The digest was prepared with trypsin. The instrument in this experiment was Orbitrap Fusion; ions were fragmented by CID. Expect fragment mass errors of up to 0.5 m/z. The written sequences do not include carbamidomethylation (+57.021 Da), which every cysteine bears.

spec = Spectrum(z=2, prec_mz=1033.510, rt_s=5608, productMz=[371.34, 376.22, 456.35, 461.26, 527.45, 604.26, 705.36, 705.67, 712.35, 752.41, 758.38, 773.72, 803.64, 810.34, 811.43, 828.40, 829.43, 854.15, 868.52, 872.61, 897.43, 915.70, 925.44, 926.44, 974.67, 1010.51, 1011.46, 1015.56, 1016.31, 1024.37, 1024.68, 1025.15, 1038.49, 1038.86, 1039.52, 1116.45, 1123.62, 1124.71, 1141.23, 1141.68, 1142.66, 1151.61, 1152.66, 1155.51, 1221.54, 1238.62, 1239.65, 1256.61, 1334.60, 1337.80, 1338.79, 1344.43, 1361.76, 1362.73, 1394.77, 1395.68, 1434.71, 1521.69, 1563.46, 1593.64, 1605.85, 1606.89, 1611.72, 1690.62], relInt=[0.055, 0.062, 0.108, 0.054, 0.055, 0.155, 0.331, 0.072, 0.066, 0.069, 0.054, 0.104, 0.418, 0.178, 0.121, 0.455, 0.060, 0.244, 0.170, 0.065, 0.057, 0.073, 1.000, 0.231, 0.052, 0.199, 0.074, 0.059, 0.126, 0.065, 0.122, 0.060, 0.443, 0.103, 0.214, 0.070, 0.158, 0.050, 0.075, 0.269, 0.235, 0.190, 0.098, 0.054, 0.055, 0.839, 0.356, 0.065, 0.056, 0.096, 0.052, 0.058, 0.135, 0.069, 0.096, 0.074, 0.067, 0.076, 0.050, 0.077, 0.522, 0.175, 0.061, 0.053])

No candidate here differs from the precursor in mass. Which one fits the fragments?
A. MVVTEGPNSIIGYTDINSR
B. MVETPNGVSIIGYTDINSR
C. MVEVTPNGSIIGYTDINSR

Best fit: B

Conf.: firm
Peak annotations: 376.22 y3 | 461.26 b4 | 604.26 y5 | 705.36 y6 | 712.35 b7-NH3 | 803.64 y15^2 | 810.34 b8-H2O | 828.40 b8 | 829.43 b8 13C | 854.15 y16^2 | 868.52 y7 | 897.43 b9-H2O | 925.44 y8 | 926.44 y8 13C | 1010.51 b10-H2O | 1024.68 precursor-H2O^2 | 1038.49 y9 | 1123.62 b11-H2O | 1141.68 b11 | 1142.66 b11 13C | 1151.61 y10 | 1152.66 y10 13C | 1221.54 y11-NH3 | 1238.62 y11 | 1239.65 y11 13C | 1337.80 y12 | 1338.79 y12 13C | 1361.76 b13 | 1362.73 b13 13C | 1394.77 y13 | 1395.68 y13 13C | 1434.71 a14 | 1605.85 y15 | 1606.89 y15 13C